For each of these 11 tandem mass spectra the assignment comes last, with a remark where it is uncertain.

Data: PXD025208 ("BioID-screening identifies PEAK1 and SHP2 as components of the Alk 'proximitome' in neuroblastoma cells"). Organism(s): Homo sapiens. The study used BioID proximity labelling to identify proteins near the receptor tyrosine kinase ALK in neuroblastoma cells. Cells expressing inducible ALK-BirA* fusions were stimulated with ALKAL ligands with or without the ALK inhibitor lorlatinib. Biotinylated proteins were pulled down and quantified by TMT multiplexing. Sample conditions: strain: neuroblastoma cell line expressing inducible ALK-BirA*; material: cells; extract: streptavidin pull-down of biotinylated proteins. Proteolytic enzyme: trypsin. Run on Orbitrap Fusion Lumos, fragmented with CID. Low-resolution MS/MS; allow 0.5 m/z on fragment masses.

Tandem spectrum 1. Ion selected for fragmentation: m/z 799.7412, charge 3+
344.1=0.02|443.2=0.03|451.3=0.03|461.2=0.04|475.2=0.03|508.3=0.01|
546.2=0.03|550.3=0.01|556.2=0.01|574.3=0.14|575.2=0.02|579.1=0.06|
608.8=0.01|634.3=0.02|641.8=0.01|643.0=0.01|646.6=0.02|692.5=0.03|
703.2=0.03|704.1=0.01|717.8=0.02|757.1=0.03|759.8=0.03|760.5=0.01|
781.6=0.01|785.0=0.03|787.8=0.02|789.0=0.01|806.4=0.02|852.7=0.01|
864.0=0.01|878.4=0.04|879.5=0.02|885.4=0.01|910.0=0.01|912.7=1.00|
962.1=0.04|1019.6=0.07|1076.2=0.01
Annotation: y_1 = 451.3; y_7(2+) = 579.1; y_9(2+) = 692.5; y_10(2+) = 757.1; y_13(2+) = 912.7; y_14(2+) = 962.1; y_15(2+) = 1019.6; b_4 = 475.2; b_5 = 574.3; b_8(2+) = 443.2; b_5 isotope = 575.2
Call: MDIDVPDVEVQGPDWHLK(tmtpro)
Confidence: confident
Other possibilities: -
Calculated monoisotopic mass: 2396.2007 Da
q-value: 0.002
Source protein: Neuroblast differentiation-associated protein AHNAK (AHNAK, Q09666)
Stretches of unproven order: M1-I3, P6-V8, V10-Q11, G12-L17

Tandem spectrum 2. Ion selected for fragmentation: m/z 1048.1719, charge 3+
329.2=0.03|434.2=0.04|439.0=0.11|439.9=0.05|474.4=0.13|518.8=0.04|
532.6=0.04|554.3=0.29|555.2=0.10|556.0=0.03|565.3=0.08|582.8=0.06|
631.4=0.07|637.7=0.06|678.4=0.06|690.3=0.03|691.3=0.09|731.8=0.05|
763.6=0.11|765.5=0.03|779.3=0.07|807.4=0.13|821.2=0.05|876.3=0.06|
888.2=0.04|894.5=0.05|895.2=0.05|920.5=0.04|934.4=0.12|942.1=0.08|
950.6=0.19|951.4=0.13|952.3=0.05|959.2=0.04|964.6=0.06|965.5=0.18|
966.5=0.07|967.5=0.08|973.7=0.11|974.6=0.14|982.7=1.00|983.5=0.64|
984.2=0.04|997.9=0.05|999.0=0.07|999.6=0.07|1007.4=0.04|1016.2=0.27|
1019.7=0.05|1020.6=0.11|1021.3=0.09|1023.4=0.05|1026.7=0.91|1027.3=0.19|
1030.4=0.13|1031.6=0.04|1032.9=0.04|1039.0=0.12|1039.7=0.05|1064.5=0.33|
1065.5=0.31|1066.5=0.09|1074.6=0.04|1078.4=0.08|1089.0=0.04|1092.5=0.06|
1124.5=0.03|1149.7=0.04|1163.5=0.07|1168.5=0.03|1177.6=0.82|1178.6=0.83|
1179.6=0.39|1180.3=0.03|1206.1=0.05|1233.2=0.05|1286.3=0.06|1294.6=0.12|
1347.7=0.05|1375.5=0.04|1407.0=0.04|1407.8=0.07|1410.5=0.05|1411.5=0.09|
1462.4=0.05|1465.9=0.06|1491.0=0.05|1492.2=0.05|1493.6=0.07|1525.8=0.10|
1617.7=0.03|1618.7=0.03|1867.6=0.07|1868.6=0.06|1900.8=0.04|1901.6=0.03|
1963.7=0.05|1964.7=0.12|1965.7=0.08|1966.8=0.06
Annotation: y_3 = 329.2; y_5 = 554.3; y_6 = 691.3; y_12 = 1163.5; y_14(2+) = 690.3; y_15(2+) = 763.6; y_18(2+) = 934.4; y_19 = 1964.7; y_19(2+) = 982.7; y_21(2+) = 1089.0; y_22(2+) = 1124.5; b_1 = 434.2; b_2 = 565.3; b_3 = 678.4; b_4 = 807.4; b_5 = 894.5; b_6 = 965.5; b_7 = 1064.5; b_8 = 1177.6; b_22(2+) = 1294.6; y_20-H2O(2+) = 1030.4; y_5 isotope = 555.2; b_6 isotope = 966.5; y_19 isotope = 1965.7
Call: (tmtpro)-EMLESAVLPPEDM(ox)SQ(deam)SGPSGSHPQGPR isolated at M+1
Confidence: tentative
Other possibilities: (tmtpro)-EMLESAVLPPEDM(ox)SQSGPSGSHPQGPR isolated at M+2, tentative
Source protein: Ribosomal RNA processing protein 1 homolog B (RRP1B, Q14684)

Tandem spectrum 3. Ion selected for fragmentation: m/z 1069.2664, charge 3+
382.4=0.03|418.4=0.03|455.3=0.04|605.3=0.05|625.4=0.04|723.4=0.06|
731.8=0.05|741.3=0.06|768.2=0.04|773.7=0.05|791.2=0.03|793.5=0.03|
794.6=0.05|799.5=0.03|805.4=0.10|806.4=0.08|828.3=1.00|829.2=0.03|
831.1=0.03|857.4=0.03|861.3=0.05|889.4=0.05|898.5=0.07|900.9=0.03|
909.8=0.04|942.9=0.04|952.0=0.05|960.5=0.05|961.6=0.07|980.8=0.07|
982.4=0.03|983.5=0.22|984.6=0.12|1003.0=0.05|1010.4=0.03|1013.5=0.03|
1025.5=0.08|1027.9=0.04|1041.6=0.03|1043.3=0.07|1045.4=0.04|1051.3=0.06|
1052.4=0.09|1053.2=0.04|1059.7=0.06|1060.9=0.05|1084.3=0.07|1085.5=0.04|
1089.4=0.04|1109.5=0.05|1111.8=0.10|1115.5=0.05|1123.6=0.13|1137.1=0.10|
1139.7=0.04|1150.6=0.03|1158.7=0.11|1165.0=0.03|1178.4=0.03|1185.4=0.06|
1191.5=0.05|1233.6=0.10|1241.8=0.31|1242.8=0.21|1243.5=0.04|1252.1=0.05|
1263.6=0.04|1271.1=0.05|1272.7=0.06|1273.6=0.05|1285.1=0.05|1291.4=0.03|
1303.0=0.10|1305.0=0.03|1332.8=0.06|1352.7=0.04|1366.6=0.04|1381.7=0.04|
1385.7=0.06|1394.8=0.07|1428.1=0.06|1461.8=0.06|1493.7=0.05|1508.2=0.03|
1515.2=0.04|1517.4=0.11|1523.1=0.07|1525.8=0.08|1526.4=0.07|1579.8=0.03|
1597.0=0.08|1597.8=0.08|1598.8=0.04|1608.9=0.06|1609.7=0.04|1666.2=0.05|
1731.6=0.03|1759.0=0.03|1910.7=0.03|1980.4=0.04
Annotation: y_3 = 625.4; y_6 = 983.5; y_9 = 1272.7; y_12 = 1597.0; y_15(2+) = 1123.6; y_16(2+) = 1158.7; b_1 = 418.4; b_5 = 889.4; b_6 = 960.5; b_9 = 1608.9; b_9(2+) = 805.4; b_15(2+) = 1111.8; b_17(2+) = 1233.6; b_8-H2O = 1461.8; b_14-H2O(2+) = 1052.4; y_6 isotope = 984.6; y_9 isotope = 1273.6; y_12 isotope = 1597.8
Call: (tmtpro)-IGEVWASK(tmtpro)EPINSTTPFNSSK(tmtpro) isolated at M+1
Confidence: tentative
Other possibilities: (tmtpro)-IGEVWASK(tmtpro)EPINSTTPFN(deam)SSK(tmtpro), tentative
Source protein: Protein ELYS (AHCTF1, Q8WYP5)

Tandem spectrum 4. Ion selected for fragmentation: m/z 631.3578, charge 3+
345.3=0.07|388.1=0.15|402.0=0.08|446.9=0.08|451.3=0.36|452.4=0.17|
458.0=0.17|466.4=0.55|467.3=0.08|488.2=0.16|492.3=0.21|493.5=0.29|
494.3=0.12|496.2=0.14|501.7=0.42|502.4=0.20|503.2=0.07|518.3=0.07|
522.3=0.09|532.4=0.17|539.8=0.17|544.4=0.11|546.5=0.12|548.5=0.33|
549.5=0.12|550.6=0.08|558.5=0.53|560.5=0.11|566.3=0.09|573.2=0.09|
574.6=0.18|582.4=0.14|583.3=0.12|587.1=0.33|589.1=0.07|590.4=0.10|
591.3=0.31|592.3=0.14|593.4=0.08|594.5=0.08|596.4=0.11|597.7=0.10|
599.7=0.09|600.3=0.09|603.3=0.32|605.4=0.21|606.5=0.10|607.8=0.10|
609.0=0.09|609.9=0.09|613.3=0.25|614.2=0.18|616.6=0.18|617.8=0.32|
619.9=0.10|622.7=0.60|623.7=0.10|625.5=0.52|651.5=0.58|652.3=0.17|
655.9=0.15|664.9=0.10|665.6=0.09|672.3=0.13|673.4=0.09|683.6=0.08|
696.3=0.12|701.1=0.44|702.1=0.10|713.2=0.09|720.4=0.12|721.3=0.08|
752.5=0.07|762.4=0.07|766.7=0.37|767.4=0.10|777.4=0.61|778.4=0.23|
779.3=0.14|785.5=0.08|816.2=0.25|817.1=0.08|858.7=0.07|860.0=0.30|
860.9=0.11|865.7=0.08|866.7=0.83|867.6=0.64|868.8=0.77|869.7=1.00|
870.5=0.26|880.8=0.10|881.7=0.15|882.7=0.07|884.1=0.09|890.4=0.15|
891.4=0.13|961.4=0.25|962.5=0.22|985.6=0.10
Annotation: y_4 = 492.3; y_5 = 591.3; y_6 = 720.4; y_7 = 777.4; y_8 = 890.4; y_9 = 961.4; b_2 = 590.4; b_3(2+) = 345.3; b_4(2+) = 402.0; b_5(2+) = 466.4; b_6(2+) = 501.7; b_7(2+) = 558.5; b_8(2+) = 587.1; b_9(2+) = 651.5; b_10(2+) = 701.1; b_11(2+) = 766.7; b_12(2+) = 816.2; b_4-NH3 = 785.5; precursor-H2O(3+) = 625.5; y_5 isotope = 592.3; y_7 isotope = 778.4
Call: (tmtpro)-REVLEALGEVMVSR
Confidence: confident
Other possibilities: -
Calculated monoisotopic mass: 1891.0522 Da
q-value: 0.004
Source protein: ATP-binding cassette sub-family F member 1 (ABCF1, Q8NE71)
Stretches of unproven order: R1-E2, S13-R14

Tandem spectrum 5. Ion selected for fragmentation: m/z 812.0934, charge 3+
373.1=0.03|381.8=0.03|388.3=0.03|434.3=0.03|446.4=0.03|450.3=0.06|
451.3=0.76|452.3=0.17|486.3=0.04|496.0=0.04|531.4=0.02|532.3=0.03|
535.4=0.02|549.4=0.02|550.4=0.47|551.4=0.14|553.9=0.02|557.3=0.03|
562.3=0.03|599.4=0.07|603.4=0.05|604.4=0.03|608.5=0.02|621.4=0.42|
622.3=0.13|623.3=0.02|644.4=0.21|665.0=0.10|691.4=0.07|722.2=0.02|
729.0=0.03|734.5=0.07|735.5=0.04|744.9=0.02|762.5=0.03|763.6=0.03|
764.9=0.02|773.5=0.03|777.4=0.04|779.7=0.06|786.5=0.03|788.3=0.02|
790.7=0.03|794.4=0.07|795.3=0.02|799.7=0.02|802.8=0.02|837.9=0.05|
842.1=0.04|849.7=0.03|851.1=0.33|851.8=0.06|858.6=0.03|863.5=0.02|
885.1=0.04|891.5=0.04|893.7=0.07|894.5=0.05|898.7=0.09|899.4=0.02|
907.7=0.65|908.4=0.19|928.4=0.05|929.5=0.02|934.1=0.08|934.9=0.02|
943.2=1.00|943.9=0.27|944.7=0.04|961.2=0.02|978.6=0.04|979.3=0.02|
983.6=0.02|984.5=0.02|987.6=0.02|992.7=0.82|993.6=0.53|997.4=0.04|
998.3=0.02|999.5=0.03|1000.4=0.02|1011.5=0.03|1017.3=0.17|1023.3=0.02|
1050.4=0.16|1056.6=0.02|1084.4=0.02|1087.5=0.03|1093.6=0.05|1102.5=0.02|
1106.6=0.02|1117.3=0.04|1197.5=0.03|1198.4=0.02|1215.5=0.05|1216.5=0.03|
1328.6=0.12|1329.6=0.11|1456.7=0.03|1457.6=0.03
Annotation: y_1 = 451.3; y_2 = 550.4; y_3 = 621.4; y_4 = 734.5; y_5 = 863.5; y_6 = 978.6; y_7 = 1106.6; b_2 = 535.4; b_5 = 928.4; b_7 = 1102.5; b_8 = 1215.5; b_9 = 1328.6; b_9(2+) = 665.0; b_10 = 1456.7; b_12(2+) = 851.1; b_13(2+) = 907.7; b_14(2+) = 943.2; b_15(2+) = 992.7; y_2-H2O = 532.3; y_3-H2O = 603.4; b_6-H2O = 997.4; b_7-H2O = 1084.4; b_8-H2O = 1197.5; b_13-H2O(2+) = 898.7; b_14-H2O(2+) = 934.1; b_15-H3PO4(2+) = 943.9; y_1 isotope = 452.3; y_2 isotope = 551.4; y_3 isotope = 622.3; y_4 isotope = 735.5; b_5 isotope = 929.5; b_6-H2O isotope = 998.3; b_8-H2O isotope = 1198.4; b_8 isotope = 1216.5; b_9 isotope = 1329.6; b_10 isotope = 1457.6
Call: (tmtpro)-ETS(ph)PESSLIQDEIAVK(tmtpro)
Confidence: leaning
Other possibilities: (tmtpro)-ETSPES(ph)SLIQDEIAVK(tmtpro), doubtful
Source protein: Microtubule-associated protein 2 (MAP2, P11137)

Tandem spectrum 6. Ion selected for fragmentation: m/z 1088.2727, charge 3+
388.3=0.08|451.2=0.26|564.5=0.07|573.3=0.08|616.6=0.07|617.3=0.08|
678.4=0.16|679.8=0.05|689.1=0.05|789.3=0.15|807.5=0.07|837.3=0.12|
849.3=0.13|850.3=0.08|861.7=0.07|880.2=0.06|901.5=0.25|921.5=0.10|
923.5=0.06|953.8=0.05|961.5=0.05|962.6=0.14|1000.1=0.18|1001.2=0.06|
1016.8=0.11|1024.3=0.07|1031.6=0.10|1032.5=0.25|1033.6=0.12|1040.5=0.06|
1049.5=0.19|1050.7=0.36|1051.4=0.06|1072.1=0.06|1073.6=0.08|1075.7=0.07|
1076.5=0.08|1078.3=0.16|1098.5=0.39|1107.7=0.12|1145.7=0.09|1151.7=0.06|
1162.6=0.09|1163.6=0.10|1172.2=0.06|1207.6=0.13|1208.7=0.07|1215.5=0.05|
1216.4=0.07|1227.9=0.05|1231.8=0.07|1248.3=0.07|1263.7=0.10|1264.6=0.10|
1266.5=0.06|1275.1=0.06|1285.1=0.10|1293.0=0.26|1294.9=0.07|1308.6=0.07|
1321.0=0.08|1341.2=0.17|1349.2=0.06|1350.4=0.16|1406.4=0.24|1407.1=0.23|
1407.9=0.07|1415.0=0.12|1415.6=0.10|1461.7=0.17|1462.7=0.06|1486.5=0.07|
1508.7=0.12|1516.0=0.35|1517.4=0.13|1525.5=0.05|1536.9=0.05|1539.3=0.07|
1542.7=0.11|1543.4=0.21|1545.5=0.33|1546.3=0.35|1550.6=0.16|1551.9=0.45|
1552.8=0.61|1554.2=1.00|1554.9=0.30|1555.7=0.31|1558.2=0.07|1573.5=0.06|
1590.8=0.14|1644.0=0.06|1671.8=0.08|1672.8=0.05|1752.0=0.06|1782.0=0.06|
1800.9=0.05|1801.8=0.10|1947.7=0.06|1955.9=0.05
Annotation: y_1 = 451.2; y_2 = 564.5; y_3 = 678.4; y_4 = 807.5; y_5 = 921.5; y_6 = 1049.5; y_7 = 1162.6; y_8 = 1263.7; y_10 = 1461.7; y_12(2+) = 837.3; y_19(2+) = 1207.6; y_21(2+) = 1321.0; y_23(2+) = 1415.0; b_5 = 849.3; b_6 = 962.6; b_7 = 1075.7; b_8 = 1231.8; b_8(2+) = 616.6; b_10 = 1415.6; b_14 = 1800.9; b_16(2+) = 1000.1; b_17(2+) = 1050.7; b_21(2+) = 1293.0; b_23(2+) = 1406.4; y_4-H2O = 789.3; y_6-H2O = 1031.6; y_6-NH3 = 1032.5; y_7-NH3 = 1145.7; b_18-H2O(2+) or b_18-NH3(2+) = 1098.5; b_5 isotope = 850.3; y_6-NH3 isotope = 1033.6; y_10 isotope = 1462.7
Call: (tmtpro)-ETSQVILRPSSSPNPTTIQNENLK(tmtpro) isolated at M+1
Confidence: fairly confident
Other possibilities: (tmtpro)-ETSQVILRPSSSPN(deam)PTTIQNENLK(tmtpro), doubtful
Calculated monoisotopic mass: 3260.7862 Da
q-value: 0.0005
Source protein: Kinase D-interacting substrate of 220 kDa (KIDINS220, Q9ULH0)
Stretches of unproven order: T2-S3, Q4-V5, P9-S10, P13-N14, P15-T16

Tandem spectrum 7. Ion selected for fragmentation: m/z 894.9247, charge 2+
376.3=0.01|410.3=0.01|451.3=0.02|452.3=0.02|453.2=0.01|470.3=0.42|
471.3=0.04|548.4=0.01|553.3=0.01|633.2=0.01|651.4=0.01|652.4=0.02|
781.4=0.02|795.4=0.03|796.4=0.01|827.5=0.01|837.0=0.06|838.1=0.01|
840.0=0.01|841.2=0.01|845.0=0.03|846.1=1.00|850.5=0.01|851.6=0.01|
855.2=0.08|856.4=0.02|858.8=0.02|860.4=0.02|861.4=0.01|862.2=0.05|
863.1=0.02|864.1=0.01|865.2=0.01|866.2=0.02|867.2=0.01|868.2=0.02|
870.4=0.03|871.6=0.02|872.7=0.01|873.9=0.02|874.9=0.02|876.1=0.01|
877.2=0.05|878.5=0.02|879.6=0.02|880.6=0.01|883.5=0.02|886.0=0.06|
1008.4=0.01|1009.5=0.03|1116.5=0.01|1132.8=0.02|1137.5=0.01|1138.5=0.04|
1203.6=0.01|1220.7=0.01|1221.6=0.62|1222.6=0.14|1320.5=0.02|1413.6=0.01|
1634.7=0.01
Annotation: y_4 = 470.3; b_3 = 652.4; b_6 = 1009.5; b_7 = 1138.5; y_5-H3PO4 = 553.3; y_7-H3PO4 = 795.4; b_8-H3PO4 = 1221.6; precursor-H3PO4(2+) = 846.1; precursor-H2O(2+) = 886.0; y_4 isotope = 471.3; y_7-H3PO4 isotope = 796.4; b_8-H3PO4 isotope = 1222.6
Call: (tmtpro)-AFEEDIET(ph)PPTR
Confidence: fairly confident
Other possibilities: (tmtpro)-AFEEDIETPPT(ph)R, doubtful
Calculated monoisotopic mass: 1787.8304 Da
Source protein: Chromodomain-helicase-DNA-binding protein 7 (CHD7, Q9P2D1)
Stretches of unproven order: A1-E3, E4-I6, P9-R12

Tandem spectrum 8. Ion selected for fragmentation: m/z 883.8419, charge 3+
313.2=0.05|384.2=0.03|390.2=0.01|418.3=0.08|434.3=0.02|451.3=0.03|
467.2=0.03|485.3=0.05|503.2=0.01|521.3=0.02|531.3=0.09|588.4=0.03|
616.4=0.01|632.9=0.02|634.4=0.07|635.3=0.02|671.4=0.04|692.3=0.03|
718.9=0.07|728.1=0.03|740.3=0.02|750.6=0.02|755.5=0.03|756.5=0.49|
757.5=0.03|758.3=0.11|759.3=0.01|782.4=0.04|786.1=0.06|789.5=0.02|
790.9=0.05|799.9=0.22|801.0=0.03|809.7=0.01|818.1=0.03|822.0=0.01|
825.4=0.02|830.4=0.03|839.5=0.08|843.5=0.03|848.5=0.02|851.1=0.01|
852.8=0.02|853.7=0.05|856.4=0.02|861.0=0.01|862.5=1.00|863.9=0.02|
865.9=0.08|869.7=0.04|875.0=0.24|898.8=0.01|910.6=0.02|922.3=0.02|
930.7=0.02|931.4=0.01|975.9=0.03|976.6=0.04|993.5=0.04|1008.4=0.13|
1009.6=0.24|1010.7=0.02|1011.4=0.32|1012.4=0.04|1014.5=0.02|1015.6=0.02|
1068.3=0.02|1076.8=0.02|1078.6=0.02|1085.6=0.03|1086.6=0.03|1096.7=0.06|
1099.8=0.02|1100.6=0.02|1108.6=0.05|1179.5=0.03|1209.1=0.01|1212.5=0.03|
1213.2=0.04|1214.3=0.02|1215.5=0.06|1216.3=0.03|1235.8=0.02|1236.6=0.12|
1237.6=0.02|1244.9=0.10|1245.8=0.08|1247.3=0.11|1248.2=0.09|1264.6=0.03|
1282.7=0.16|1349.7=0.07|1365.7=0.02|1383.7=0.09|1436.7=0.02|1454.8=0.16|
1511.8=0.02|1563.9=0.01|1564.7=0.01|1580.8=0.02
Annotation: y_1 = 451.3; y_3 = 692.3; y_4 = 789.5; y_10 = 1563.9; y_10(2+) = 782.4; y_11(2+) = 818.1; y_12(2+) = 853.7; y_15(2+) = 1008.4; b_2 = 521.3; b_3 = 634.4; b_5 = 830.4; b_8 = 1085.6; b_3 isotope = 635.3; y_10 isotope = 1564.7
Call: (tmtpro)-ESLPVIAAPSM(ox)WTRPQIK(tmtpro) isolated at M+1
Confidence: tentative
Other possibilities: (tmtpro)-ESLPVIAAPSMW(ox)TRPQIK(tmtpro) isolated at M+1, doubtful
Source protein: Golgi resident protein GCP60 (ACBD3, Q9H3P7)

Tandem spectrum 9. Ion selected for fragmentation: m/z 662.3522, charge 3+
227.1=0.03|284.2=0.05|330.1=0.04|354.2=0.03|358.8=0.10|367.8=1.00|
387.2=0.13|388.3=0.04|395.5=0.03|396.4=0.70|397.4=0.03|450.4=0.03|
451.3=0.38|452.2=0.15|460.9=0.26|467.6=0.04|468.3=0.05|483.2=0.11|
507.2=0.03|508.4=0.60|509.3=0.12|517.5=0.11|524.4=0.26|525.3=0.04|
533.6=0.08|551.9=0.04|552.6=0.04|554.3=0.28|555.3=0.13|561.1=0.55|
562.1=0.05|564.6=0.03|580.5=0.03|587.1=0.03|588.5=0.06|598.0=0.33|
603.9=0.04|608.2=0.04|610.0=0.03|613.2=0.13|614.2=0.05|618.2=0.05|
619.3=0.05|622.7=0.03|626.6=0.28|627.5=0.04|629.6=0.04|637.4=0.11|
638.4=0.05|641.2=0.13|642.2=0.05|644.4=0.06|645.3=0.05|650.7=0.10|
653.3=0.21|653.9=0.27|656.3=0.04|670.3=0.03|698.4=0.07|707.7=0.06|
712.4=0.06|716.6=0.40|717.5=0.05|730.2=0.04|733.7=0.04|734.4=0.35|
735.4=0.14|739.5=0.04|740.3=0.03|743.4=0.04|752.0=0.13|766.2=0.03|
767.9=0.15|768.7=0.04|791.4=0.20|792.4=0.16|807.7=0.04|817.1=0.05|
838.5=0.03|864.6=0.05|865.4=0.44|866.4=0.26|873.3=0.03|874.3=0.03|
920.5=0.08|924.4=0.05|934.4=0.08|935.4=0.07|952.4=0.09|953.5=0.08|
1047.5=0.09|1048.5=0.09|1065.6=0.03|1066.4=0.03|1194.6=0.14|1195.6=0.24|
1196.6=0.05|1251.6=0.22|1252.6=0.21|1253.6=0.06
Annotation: y_1 = 451.3; y_4 = 791.4; y_4(2+) = 396.4; y_5 = 920.5; y_5(2+) = 460.9; b_6 = 1065.6; b_7 = 1194.6; b_7(2+) = 598.0; b_5-H3PO4 = 838.5; b_6-H2O = 1047.5; b_6-H2O(2+) = 524.4; b_9-H3PO4(2+) = 641.2; a_3 = 644.4
Call: (tmtpro)-FYGS(ph)PEELARK(tmtpro)
Confidence: leaning
Other possibilities: (tmtpro)-FY(ph)GSPEELARK(tmtpro), doubtful
Source protein: Diamine oxidase [copper-containing] (AOC1, P19801)

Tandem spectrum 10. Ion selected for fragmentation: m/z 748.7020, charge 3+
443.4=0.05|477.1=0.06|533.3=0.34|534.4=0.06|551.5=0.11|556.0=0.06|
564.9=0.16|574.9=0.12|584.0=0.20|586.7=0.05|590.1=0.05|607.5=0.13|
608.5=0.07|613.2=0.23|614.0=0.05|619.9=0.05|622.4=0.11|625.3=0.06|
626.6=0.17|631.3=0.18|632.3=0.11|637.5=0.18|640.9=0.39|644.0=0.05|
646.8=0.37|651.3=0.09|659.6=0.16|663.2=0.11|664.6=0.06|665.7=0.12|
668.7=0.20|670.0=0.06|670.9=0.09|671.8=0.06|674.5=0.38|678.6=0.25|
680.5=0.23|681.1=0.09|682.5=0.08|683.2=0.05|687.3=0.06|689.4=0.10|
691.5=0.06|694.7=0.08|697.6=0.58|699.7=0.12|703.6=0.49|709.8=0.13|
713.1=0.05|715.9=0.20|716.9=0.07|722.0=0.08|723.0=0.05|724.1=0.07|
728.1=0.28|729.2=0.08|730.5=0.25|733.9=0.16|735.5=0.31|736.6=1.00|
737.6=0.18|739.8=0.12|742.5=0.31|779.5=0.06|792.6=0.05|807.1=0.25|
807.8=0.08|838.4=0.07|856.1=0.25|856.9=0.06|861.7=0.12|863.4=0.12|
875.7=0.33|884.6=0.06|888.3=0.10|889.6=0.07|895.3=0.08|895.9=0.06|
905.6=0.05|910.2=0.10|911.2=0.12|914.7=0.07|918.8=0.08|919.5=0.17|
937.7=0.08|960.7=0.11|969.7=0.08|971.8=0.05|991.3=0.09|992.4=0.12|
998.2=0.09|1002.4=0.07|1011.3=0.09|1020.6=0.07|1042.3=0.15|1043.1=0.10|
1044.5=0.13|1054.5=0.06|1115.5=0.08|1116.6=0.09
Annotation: y_6 = 631.3; y_8 = 888.3; y_10 = 1115.5; y_15(2+) = 856.1; b_2 = 533.3; b_4 = 735.5; b_5 = 863.4; b_9(2+) = 678.6; b_11(2+) = 807.1; b_12(2+) = 875.7; b_14(2+) = 969.7; b_14(3+) = 646.8; b_2 isotope = 534.4
Call: (tmtpro)-LDSDQQHNLQEHSTTSV isolated at M+1
Confidence: fairly confident
Other possibilities: -
Calculated monoisotopic mass: 2242.0787 Da
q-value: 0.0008
Source protein: Lysine-specific demethylase 9 (RSBN1, Q5VWQ0)
Stretches of unproven order: L1-D2, S3-D4, Q6-H7, N8-L9, Q10-E11, S13-T14, T15-V17

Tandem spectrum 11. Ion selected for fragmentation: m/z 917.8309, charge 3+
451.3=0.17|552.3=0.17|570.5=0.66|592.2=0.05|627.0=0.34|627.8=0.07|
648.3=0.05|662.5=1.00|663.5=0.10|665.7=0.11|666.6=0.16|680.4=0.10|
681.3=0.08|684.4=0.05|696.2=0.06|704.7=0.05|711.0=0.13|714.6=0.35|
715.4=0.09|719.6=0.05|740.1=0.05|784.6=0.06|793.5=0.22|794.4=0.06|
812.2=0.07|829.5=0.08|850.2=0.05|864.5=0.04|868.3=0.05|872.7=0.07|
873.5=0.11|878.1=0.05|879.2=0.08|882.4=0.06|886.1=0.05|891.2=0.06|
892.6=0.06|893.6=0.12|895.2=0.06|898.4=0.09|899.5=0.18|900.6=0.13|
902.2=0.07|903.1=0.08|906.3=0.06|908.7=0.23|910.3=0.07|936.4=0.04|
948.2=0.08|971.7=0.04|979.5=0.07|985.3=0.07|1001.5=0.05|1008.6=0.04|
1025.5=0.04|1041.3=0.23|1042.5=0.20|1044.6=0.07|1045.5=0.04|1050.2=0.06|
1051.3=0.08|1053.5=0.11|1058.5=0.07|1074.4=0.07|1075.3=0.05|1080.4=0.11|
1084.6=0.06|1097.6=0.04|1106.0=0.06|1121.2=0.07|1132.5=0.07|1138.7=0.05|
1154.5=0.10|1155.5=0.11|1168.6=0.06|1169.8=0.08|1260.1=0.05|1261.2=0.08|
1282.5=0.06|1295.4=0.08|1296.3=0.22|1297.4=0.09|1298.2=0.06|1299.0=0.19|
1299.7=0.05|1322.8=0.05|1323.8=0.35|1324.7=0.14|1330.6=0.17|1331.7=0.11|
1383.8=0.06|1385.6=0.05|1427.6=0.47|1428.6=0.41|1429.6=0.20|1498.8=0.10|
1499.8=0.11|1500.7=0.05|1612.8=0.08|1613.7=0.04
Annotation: y_11 = 1330.6; y_11(2+) = 665.7; y_12 = 1427.6; y_12(2+) = 714.6; y_13 = 1498.8; y_16(2+) = 1080.4; b_3 = 592.2; b_5(2+) = 570.5; b_6(2+) = 627.0; b_7 = 1323.8; b_7(2+) = 662.5; b_8(2+) = 711.0; b_11(2+) = 872.7; b_9-H2O = 1499.8; b_7 isotope = 1324.7; y_11 isotope = 1331.7; y_12 isotope = 1428.6; b_9-H2O isotope = 1500.7
Call: (tmtpro)-ASEK(tmtpro)DIAPPPEEC(mmts)LQLLSR isolated at M+1
Confidence: leaning
Other possibilities: -